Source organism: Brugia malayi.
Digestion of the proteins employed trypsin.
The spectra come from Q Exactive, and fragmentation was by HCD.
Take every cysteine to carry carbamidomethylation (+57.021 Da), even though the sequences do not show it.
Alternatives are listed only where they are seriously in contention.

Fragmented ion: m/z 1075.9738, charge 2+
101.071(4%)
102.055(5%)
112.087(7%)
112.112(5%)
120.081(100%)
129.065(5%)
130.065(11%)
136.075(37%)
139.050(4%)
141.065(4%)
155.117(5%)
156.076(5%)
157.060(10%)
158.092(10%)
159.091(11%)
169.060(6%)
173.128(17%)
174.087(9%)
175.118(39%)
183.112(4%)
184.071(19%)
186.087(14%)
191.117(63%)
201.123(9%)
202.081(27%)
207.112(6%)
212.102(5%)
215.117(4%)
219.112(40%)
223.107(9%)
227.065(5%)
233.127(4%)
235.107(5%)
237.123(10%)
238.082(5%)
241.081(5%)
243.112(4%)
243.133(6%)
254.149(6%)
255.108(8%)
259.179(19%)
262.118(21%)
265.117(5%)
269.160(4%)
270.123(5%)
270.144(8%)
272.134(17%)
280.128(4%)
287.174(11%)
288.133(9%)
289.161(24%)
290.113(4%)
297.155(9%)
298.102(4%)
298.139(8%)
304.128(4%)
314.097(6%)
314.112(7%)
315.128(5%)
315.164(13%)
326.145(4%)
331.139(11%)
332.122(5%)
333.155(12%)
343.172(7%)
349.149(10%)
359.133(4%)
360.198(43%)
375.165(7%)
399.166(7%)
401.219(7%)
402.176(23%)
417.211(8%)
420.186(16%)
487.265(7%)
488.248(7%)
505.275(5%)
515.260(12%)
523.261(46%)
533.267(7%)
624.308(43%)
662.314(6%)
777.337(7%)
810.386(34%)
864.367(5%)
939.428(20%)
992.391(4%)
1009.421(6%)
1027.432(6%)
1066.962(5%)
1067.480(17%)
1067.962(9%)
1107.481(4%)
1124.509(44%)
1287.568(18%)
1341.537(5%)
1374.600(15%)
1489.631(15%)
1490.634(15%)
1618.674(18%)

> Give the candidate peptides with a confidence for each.
AFNSLEDSYGQEWTYANR
Assignment confidence: 99%

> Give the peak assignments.
101.071 immonium Q | 102.055 immonium E | 112.087 immonium R-NH3 | 120.081 immonium F | 136.075 immonium Y | 158.092 y1-NH3 | 159.091 immonium W | 173.128 int. SL-CO | 174.087 int. NS-CO | 175.118 y1 | 183.112 int. SL-H2O | 184.071 int. NS-H2O | 186.087 int. GQ | 191.117 a2 | 201.123 int. SL | 202.081 int. NS | 207.112 int. YA-CO | 219.112 b2 | 235.107 int. YA | 237.123 int. TY-CO | 243.133 int. LE | 262.118 int. FN | 265.117 int. TY | 270.123 int. WT-H2O | 272.134 y2-NH3 | 288.133 int. WT | 289.161 y2 | 297.155 int. NSL-H2O | 315.128 int. GQE | 315.164 int. NSL | 331.139 int. FNS-H2O | 333.155 b3 | 343.172 y3-NH3 | 349.149 int. FNS | 360.198 y3 | 402.176 b4-H2O | 420.186 b4 | 505.275 a5 | 515.260 b5-H2O | 523.261 y4 | 533.267 b5 | 624.308 y5 | 662.314 b6 | 777.337 b7 | 810.386 y6 | 864.367 b8 | 939.428 y7 | 1009.421 b9-H2O | 1027.432 b9 | 1066.962 p-H2O²⁺ | 1067.480 y8 | 1107.481 y9-NH3 | 1124.509 y9 | 1287.568 y10 | 1374.600 y11 | 1489.631 y12 | 1490.634 y12+i | 1618.674 y13